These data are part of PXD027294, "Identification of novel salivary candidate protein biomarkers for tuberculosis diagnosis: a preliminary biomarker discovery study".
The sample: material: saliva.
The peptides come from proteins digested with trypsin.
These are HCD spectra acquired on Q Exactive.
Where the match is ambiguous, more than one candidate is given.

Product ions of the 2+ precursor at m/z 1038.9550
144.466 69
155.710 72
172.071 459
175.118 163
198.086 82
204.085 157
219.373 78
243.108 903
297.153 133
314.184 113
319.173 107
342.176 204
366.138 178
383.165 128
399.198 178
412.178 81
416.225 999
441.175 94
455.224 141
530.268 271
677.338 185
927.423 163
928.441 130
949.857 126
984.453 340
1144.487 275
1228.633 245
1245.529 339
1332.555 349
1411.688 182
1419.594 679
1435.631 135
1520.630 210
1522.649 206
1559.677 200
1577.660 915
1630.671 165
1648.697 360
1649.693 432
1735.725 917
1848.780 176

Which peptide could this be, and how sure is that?
GNAVSAGTSSTC(+57.02)GSYFNPGSR (almost certain, 99%)

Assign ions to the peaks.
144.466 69 none
155.710 72 none
172.071 459 b2
175.118 163 y1
198.086 82 none
204.085 157 none
219.373 78 none
243.108 903 b3
297.153 133 none
314.184 113 a4
319.173 107 y3
342.176 204 b4
366.138 178 none
383.165 128 none
399.198 178 y4-NH3
412.178 81 b5-NH3
416.225 999 y4
441.175 94 none
455.224 141 none
530.268 271 y5
677.338 185 y6
927.423 163 y8
928.441 130 none
949.857 126 none
984.453 340 y9
1144.487 275 y10
1228.633 245 none
1245.529 339 y11
1332.555 349 y12
1411.688 182 none
1419.594 679 y13
1435.631 135 none
1520.630 210 y14
1522.649 206 none
1559.677 200 none
1577.660 915 y15
1630.671 165 y16-H2O
1648.697 360 y16
1649.693 432 y16 13C
1735.725 917 y17
1848.780 176 none

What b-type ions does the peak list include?
b2, b3 and b4.

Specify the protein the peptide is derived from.
Pancreatic alpha-amylase (AMY2A, P04746), residues 119 to 139 (shared; other genes: 2).

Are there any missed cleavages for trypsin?
None.